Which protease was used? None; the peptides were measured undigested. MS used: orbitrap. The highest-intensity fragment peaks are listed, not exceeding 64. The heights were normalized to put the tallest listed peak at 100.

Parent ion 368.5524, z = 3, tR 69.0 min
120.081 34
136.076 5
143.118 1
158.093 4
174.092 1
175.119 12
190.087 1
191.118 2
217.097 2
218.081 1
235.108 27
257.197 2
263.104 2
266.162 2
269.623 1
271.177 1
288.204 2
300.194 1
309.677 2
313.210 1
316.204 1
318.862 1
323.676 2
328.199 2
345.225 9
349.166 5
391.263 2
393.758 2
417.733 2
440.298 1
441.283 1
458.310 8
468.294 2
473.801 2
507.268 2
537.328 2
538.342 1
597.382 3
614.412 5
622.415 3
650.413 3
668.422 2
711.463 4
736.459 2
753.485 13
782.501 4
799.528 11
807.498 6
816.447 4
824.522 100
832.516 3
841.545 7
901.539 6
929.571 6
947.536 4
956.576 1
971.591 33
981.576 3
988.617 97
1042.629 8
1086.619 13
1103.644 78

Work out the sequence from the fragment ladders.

The precursor is at m/z 368.5524, its charge is 3+, and its neutral mass is 1102.635 Da.

From the C-terminus, the y series, with water plus one proton (19.018) as its origin:
y1 175.119: +156.101 = R
y2 288.204: +113.085 = L/I
y3 345.225: +57.021 = G
y4 458.310: +113.085 = L/I
y5 614.412: +156.102 = R
y7 841.545: +227.133 = a gap that may be A + R, or L/I + N, or Q + V (this step gives no order)
y8 988.617: +147.072 = F
From the last y ion to the whole peptide (MH+): 115.03 = D

b ladder, starting at 1.007 for a proton, read from the N-terminus:
b2 263.104: +262.097 = a gap that may be D + F, or M + M (this step gives no order)
b(n) 816.447: +553.343 = a gap, left open
(MH+ - H2O) less the final b ion: 269.19 = a gap that may be L/I + R (this step gives no order)

From these steps alone: DF[gap 227.133]RLGLR. Leu and Ile weigh the same, so both are written L.

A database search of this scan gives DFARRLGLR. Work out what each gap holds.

227.133 Da is AR, whose residues add up to 227.138.
Total: 1102.636 Da calculated, 1102.635 Da from the precursor.

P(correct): 99%
Fragment annotation: 824.522 -> y(7)-NH3; 988.617 -> y(8); 1103.644 -> p; 120.081 -> immonium F; 971.591 -> y(8)-NH3; 235.108 -> a(2); 753.485 -> y(6)-NH3; 175.119 -> y(1); 345.225 -> y(3); 458.310 -> y(4); 841.545 -> y(7); 614.412 -> y(5); 816.447 -> b(7); 158.093 -> y(1)-NH3; 597.382 -> y(5)-NH3; 263.104 -> b(2); 323.676 -> b(5)²⁺; 328.199 -> y(3)-NH3; 288.204 -> y(2); 271.177 -> y(2)-NH3; 313.210 -> internal RR; 440.298 -> y(4)-H2O; 441.283 -> y(4)-NH3